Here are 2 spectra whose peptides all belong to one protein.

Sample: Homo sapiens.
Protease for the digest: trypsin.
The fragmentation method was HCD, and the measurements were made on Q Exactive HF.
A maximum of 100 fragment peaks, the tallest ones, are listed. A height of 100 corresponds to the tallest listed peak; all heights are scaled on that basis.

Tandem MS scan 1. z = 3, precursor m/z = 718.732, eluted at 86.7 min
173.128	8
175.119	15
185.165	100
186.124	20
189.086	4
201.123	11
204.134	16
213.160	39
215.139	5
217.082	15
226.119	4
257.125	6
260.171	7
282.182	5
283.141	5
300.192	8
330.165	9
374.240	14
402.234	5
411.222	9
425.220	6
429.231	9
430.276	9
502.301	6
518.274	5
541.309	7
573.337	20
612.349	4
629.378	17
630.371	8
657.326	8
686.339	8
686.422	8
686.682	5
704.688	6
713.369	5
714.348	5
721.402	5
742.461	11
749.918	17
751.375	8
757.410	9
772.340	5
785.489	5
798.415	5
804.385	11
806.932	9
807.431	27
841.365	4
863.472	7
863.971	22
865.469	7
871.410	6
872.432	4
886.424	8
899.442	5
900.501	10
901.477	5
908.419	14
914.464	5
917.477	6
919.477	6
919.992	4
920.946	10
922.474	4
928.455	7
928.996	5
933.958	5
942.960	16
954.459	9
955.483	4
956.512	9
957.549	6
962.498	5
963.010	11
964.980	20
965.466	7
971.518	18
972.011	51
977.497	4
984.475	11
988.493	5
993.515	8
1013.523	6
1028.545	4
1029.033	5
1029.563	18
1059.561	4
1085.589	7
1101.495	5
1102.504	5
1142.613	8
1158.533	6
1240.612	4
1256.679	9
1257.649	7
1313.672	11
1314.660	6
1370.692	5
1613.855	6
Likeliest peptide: VISELNGK(cam)NIEDVIAQGIGK
P(correct): 0.85
Alternatives: -
Interpreted peaks:
m/z 204.134: y2+
m/z 374.240: y4+
m/z 502.301: y5+
m/z 573.337: y6+
m/z 686.422: y7+
m/z 785.489: y8+
m/z 900.501: y9+
m/z 1029.563: y10+
m/z 1256.679: y12+
m/z 721.402: y13++
m/z 749.918: y14++
m/z 806.932: y15++
m/z 863.472: y16++
m/z 971.518: y18++
m/z 213.160: b2+
m/z 300.192: b3+
m/z 429.231: b4+
m/z 713.369: b7+
m/z 919.477: b17++
m/z 186.124: y2-H2O+
m/z 798.415: y15-NH3++
m/z 962.498: y18-H2O++
m/z 963.010: y18-NH3++
m/z 282.182: b3-H2O+
m/z 411.222: b4-H2O+
m/z 185.165: a2+
m/z 257.125: int AQG
m/z 330.165: int ISE

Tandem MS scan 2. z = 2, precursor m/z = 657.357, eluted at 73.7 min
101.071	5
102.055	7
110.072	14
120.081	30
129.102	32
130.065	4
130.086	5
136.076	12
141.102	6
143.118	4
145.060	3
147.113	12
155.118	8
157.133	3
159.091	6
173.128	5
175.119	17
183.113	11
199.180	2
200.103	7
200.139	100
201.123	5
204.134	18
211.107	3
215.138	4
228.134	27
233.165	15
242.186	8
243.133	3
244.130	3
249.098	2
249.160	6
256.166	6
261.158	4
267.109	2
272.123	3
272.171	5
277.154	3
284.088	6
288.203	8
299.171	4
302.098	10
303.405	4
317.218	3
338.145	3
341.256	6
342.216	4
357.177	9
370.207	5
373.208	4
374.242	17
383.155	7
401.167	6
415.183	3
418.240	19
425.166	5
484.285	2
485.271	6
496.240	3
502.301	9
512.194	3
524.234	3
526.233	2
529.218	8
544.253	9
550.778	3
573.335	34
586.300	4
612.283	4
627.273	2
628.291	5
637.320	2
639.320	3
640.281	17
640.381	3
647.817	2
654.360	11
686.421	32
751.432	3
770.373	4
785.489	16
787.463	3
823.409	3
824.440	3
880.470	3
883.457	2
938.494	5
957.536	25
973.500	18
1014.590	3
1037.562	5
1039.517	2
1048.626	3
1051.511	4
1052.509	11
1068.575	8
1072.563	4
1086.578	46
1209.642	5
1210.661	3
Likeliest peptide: NIED(cam)VIAQGIGK
P(correct): 0.90
Alternatives: -
Interpreted peaks:
m/z 147.113: y1+
m/z 204.134: y2+
m/z 317.218: y3+
m/z 374.242: y4+
m/z 502.301: y5+
m/z 573.335: y6+
m/z 686.421: y7+
m/z 785.489: y8+
m/z 957.536: y9+
m/z 1086.578: y10+
m/z 228.134: b2+
m/z 357.177: b3+
m/z 628.291: b5+
m/z 129.102: y1-H2O+
m/z 130.086: y1-NH3+
m/z 485.271: y5-NH3+
m/z 1068.575: y10-H2O+
m/z 211.107: b2-NH3+
m/z 512.194: b4-NH3+
m/z 200.139: a2+
m/z 200.103: int AQ
m/z 215.138: int IE-CO
m/z 243.133: int IE
m/z 244.130: int D(cam)V-CO
m/z 272.123: int D(cam)V
m/z 284.088: int ED(cam)-H2O
m/z 299.171: int QGI
m/z 302.098: int ED(cam)
m/z 370.207: int IAQG
m/z 383.155: int ED(cam)V-H2O
m/z 401.167: int ED(cam)V
m/z 415.183: int IED(cam)
m/z 101.071: immonium Q
m/z 102.055: immonium E

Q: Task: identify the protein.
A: Large ribosomal subunit protein P2 (RPLP2, P05387).

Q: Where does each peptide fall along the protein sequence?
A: VISELNGKNIEDVIAQGIGK (42-61), NIEDVIAQGIGK (50-61).

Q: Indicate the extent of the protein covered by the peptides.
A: Of 115 residues, they cover 20 (17%).